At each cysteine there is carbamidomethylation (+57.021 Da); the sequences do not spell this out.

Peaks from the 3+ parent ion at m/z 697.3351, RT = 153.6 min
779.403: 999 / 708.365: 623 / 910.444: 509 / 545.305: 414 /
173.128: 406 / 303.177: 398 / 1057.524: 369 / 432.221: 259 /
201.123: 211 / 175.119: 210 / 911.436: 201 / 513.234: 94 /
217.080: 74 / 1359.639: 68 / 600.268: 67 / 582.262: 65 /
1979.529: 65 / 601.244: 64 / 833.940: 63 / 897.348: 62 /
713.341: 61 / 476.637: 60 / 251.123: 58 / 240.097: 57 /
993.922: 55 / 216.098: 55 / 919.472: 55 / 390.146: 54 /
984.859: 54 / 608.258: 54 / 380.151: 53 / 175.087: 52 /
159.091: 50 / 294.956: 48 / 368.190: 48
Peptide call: SLDTNSLSSQFMAYIEQR
Probability correct: 99%
Elemental formula: C89H140N24O32S | Calculated monoisotopic mass: 2088.9786 Da | Error: +2.3 ppm | Backbone bonds with an ion: 9 of 17 | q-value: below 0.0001 | Protein match: DISP complex protein LRCH3 (Lrch3, Q8BVU0) | Position in protein: 395-412 | Taxon: Mus musculus
Annotation: 173.128 -> a2 | 175.119 -> y1 | 201.123 -> b2 | 216.098 -> int(TN) | 217.080 -> int(DT) | 303.177 -> y2 | 432.221 -> y3 | 513.234 -> b5-H2O | 545.305 -> y4 | 600.268 -> b6-H2O | 601.244 -> b6-NH3 | 708.365 -> y5 | 713.341 -> b7-H2O | 779.403 -> y6 | 910.444 -> y7 | 1359.639 -> y11

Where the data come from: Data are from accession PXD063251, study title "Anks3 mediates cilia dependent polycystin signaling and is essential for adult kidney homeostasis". The sample is from Mus musculus. Recorded for this sample: strain: Pkd1 flox/flox; Pax8rtTA; TetOCre; material: primary kidney cell culture; extract: anti-Anks3 immunoprecipitate, 75 kDa gel band. Protease: trypsin. Measurements were performed with Q Exactive Plus as the instrument.